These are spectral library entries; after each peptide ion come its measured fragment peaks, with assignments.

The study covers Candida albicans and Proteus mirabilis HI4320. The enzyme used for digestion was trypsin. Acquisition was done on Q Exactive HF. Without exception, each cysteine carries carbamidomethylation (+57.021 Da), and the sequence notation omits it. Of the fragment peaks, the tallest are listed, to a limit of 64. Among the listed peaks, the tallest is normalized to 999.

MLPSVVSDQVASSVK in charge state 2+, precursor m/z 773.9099
120.081;206 / 129.102;247 [y1-18] / 130.087;204 [y1-17] / 136.076;250
147.113;260 [y1] / 157.097;404 [internal PS-28] / 159.113;207 [internal SV-28] / 167.082;905 [internal PS-18]
171.113;105 [internal VA] / 171.150;209 / 172.115;513 / 175.119;173
185.092;832 [internal PS] / 187.108;197 [internal SV] / 217.137;938 [a2] / 218.727;172
238.156;117 / 245.130;221 [b2] / 246.181;114 [y2] / 256.168;128
266.150;972 [internal PSV-18] / 284.161;807 [internal PSV] / 331.126;180 [internal SDQ] / 333.215;175 [y3]
355.233;273 / 383.229;211 [internal PSVV] / 420.247;260 [y4] / 430.191;176 [internal VSDQ]
491.284;435 [y5] / 590.346;207 [y6] / 639.281;135 / 718.415;205 [y7]
833.446;149 [y8] / 920.464;999 [y9] / 1019.537;748 [y10] / 1118.602;231 [y11]
1205.639;399 [y12] / 1302.690;129 [y13] / 1335.613;123
Est. probability: 0.99

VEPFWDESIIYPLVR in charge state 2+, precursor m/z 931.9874
120.081;628 [imm. F] / 130.065;96 / 132.080;77 / 136.076;177 [imm. Y]
158.093;66 [y1-17] / 159.092;523 [imm. W] / 169.133;109 / 173.129;153
175.086;69 / 175.119;488 [y1] / 183.113;71 / 191.118;82
197.129;250 / 201.124;284 [a2] / 211.144;118 [internal PL] / 215.139;94
217.134;999 [internal PF-28] / 226.119;151 / 229.118;183 [b2] / 232.141;70
233.165;196 / 244.093;79 / 245.129;641 [internal PF] / 247.107;64
248.161;97 / 261.160;191 / 262.157;81 / 264.134;69
274.119;82 [internal WD-28] / 285.087;77 / 292.128;146 / 302.114;83 [internal WD]
303.213;143 / 306.160;99 [internal FW-28] / 310.213;156 [internal PLV] / 330.182;238
334.155;75 [internal FW] / 348.192;123 / 387.202;83 / 388.185;68
405.212;155 / 431.208;155 [internal PFW] / 449.180;121 [internal FWD] / 467.299;224 [y4-17]
484.326;519 [y4] / 501.278;64 / 546.234;261 [internal PFWD] / 610.321;70
630.368;100 [y5-17] / 647.389;438 [y5] / 675.281;79 [internal PFWDE] / 722.388;80
744.302;75 / 760.474;407 [y6] / 873.555;203 [y7] / 960.590;416 [y8]
1089.628;309 [y9] / 1093.572;70 / 1204.653;471 [y10] / 1390.733;341 [y11]
1401.761;112 / 1402.772;289 / 1538.792;127 / 1634.823;64
Est. probability: 0.99

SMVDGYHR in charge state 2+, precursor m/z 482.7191
120.081;320 / 129.103;373 / 130.087;146 / 136.062;146
136.076;88 [imm. Y] / 143.082;999 / 147.113;156 / 150.077;62
152.057;190 / 155.081;54 / 156.077;39 / 158.092;59 [y1-17]
169.097;52 / 175.119;540 [y1] / 183.113;97 / 186.124;73
187.108;50 / 191.085;563 [a2] / 201.124;98 / 203.121;77
204.134;239 / 216.114;72 / 219.080;190 [b2] / 221.103;45
235.118;43 / 249.097;59 / 251.149;44 / 252.146;78
264.110;49 / 267.109;34 / 292.103;84 / 295.151;117 [y2-17]
301.152;42 / 306.077;108 / 310.113;115 / 312.179;80 [y2]
319.162;113 / 326.093;52 / 334.074;85 / 343.120;100
361.129;38 / 369.195;36 / 405.188;50 / 419.163;144
436.197;34 / 447.155;61 / 458.308;35 / 495.268;45
500.222;37 / 515.235;50 [y4-17] / 518.229;122 / 522.264;39
532.263;537 [y4] / 546.231;72 / 617.295;34 / 630.262;48 [y5-17]
647.291;427 [y5] / 670.324;57 / 672.359;36 / 729.329;50 [y6-17]
742.317;59 / 746.359;316 [y6] / 781.323;36 / 799.335;38
Est. probability: 0.99